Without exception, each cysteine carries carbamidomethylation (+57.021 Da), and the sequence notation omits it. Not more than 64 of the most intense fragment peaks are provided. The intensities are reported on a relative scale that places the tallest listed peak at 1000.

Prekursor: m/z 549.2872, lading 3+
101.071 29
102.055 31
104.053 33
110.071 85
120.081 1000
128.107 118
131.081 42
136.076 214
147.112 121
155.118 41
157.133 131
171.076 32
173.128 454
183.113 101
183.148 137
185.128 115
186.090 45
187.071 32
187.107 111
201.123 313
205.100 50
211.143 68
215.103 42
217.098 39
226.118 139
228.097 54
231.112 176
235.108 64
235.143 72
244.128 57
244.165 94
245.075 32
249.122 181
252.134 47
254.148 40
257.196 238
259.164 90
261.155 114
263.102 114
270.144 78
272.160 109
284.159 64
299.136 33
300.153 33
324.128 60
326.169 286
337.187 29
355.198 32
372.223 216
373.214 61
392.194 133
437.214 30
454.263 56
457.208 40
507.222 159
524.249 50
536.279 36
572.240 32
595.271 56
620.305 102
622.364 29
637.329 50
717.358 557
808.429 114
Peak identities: 104.053 immonium M, 131.081 y2^2, 147.112 y1, 173.128 a2, 183.113 b2-H2O, 201.123 b2, 244.128 y2-NH3, 254.148 internal-SIA-H2O, 261.155 y2, 270.144 b3-H2O, 272.160 internal-SIA, 300.153 internal-LAD, 326.169 internal-PLD, 392.194 y3, 454.263 b5-H2O, 457.208 internal-PLDM, 507.222 y4, 620.305 y5, 717.358 y6
Candidates, best first:
  VTSIALADGTPLDMNK [90%]
Formula: C70H120N18O25S; Intensity explained: 39%; Cleavages seen: 7 of 15; Protein: 5'-Nucleotidase C-terminal domain-containing protein (HMPREF9195_01411, A0AA87NRB0); Measured neutral mass: 1644.840 Da; Residues the ladder does not order: V1-T2, S3-T10

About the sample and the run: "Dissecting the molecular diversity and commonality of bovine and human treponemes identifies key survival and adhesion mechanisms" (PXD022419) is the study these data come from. Experimental condition: material: cell pellet. Proteolysis was carried out with trypsin. What were the spectra measured on? Q Exactive.